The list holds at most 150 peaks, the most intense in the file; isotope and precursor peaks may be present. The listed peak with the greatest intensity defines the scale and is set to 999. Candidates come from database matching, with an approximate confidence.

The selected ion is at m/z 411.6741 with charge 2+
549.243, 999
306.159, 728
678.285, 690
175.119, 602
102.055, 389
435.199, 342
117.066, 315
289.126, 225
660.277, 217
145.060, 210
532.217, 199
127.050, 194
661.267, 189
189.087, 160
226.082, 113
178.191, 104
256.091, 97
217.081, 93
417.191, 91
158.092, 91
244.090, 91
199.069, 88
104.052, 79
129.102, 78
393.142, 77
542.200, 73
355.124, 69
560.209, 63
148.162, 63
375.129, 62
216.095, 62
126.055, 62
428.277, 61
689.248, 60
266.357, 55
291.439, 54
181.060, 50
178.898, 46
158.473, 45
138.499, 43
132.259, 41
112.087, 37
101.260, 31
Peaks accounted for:
| m/z | ion |
|---|---|
| 175.119 | y1 +R |
| 306.159 | y2 +M |
| 435.199 | y3 +E |
| 549.243 | y4 +N |
| 678.285 | y5 +E |
| 145.060 | b2 +GS |
| 158.092 | y1-NH3 |
| 417.191 | y3-H2O |
| 532.217 | y4-NH3 |
| 660.277 | y5-H2O |
| 127.050 | b2-H2O |
| 256.091 | b3-H2O |
| 117.066 | a2 |
| 189.087 | SE-CO internal |
| 199.069 | SE-H2O internal |
| 216.095 | EN-CO internal |
| 217.081 | SE internal |
| 226.082 | EN-H2O internal |
| 244.090 | EN internal |
| 375.129 | NEM internal |
| 102.055 | imm(E) |
| 104.052 | imm(M) |
| 112.087 | imm(R-NH3) |
Interpretation: GSENEMR
Estimated confidence: almost certain
Modifications: none
Chemical formula: C30H51N11O14S
Bond coverage: 5 of 6
Observed mass: 821.334 Da
Order not fixed by the main ion series: G1-S2

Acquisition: Proteolytic enzyme: trypsin. Acquisition was done on Orbitrap Fusion Lumos.